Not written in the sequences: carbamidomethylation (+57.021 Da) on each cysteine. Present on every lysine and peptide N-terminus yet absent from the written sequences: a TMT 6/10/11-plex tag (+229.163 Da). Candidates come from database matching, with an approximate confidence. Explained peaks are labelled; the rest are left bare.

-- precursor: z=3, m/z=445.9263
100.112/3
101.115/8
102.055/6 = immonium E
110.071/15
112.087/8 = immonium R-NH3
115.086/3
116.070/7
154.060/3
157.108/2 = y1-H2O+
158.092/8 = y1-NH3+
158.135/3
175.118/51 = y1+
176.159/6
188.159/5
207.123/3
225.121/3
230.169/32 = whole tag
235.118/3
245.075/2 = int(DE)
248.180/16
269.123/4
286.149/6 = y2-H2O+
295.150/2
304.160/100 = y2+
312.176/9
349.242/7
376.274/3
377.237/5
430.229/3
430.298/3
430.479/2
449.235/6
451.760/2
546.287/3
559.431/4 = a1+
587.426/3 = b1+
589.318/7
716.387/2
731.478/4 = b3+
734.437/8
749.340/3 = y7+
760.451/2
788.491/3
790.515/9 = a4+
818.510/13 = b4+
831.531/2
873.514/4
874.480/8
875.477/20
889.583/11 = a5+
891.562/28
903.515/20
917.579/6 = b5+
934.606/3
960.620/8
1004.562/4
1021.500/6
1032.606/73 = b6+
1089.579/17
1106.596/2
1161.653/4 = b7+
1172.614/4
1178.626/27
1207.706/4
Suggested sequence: KGSSVDER
Chance of being right: 98%
Other possibilities: none
Mods: only the fixed ones | Formula: C50[13C]8H100N14[15N]2O19 | Monoisotopic mass: 1334.7560 Da | Precursor error: +0.8 ppm | Protein: Gelsolin-like domain-containing protein (NEMVEDRAFT_v1g98719, A7RZ87) | Position in protein: 327-334 | Taxon: Nematostella vectensis | Neutral mass: 1334.757 Da | Order not shown by the fragments: G2-S3

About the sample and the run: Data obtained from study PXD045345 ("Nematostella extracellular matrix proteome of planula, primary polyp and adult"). Taxonomy: Nematostella vectensis. The protein sample was treated with trypsin for digestion. Source instrument: Q Exactive.